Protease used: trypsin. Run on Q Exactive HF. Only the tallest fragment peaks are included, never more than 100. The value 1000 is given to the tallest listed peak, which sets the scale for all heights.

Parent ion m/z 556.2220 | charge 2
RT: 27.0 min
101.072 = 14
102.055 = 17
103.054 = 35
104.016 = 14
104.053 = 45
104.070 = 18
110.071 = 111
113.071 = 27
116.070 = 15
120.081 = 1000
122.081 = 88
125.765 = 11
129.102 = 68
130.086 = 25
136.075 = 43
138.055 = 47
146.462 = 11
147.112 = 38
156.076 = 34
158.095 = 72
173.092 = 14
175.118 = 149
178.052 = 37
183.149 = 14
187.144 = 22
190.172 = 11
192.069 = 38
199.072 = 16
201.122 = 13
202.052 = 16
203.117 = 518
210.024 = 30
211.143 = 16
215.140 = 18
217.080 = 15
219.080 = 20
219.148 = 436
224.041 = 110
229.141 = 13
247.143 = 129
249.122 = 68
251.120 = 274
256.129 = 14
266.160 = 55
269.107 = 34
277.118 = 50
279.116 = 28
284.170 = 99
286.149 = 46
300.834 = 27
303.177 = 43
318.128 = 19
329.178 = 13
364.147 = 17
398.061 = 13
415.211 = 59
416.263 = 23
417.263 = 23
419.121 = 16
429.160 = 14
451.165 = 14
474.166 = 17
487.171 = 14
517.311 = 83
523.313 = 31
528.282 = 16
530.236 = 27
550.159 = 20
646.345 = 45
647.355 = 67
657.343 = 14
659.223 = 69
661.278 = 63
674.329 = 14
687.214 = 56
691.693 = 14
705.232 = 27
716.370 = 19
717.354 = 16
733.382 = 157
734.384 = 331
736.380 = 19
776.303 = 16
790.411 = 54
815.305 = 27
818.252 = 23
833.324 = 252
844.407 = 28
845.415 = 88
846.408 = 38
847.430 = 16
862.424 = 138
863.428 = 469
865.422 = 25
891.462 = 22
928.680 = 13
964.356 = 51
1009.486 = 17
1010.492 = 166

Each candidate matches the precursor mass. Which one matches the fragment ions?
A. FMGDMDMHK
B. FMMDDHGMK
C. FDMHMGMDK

A fits best. How many b and y ions does each candidate match? 10 for A, 4 for B and 2 for C.

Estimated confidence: almost certain, 99%
Matched peaks: [(147.112, "y1"), (284.170, "y2"), (415.211, "y3"), (530.236, "y4"), (661.278, "y5"), (776.303, "y6"), (833.324, "y7"), (964.356, "y8"), (279.116, "b2"), (451.165, "b4"), (129.102, "y1-H2O"), (130.086, "y1-NH3"), (266.160, "y2-H2O"), (815.305, "y7-H2O"), (318.128, "b3-H2O"), (474.166, "b8-H2O++"), (251.120, "a2"), (419.121, "int GDMD"), (104.053, "imm(M)"), (110.071, "imm(H)"), (120.081, "imm(F)")]
Apparently also in the isolation window: VFESETLQR (2+, m/z 554.79): y1 175.118, b2 247.143, y2 303.177, y5 646.345, y6 733.382, y7 862.424, y8 1009.486